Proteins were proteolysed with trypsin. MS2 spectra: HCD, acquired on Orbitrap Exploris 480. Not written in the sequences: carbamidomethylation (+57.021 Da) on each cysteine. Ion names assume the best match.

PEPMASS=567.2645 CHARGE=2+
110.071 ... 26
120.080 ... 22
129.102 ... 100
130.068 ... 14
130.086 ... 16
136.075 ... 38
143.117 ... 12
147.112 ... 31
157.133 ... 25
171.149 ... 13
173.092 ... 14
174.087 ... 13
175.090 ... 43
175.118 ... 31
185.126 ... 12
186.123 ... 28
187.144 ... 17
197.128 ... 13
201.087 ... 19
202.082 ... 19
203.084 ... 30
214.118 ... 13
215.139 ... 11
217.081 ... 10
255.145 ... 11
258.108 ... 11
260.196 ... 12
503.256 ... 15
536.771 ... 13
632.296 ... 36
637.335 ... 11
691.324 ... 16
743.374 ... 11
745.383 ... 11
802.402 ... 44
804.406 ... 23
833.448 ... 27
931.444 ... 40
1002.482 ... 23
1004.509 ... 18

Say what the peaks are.
* 175.118 = y1
* 503.256 = y4
* 632.296 = y5
* 745.383 = y6
* 802.402 = y7
* 931.444 = y8
* 1002.482 = y9
* 203.084 = b2
* 175.090 = a2
* 258.108 = int AEG

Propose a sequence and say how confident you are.
MAEGIEEQAR, confident

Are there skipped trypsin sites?
Zero missed sites.

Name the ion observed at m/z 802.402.
The annotation at m/z 802.402 is y7, which stands for the last 7 residues (GIEEQAR), charge 1+.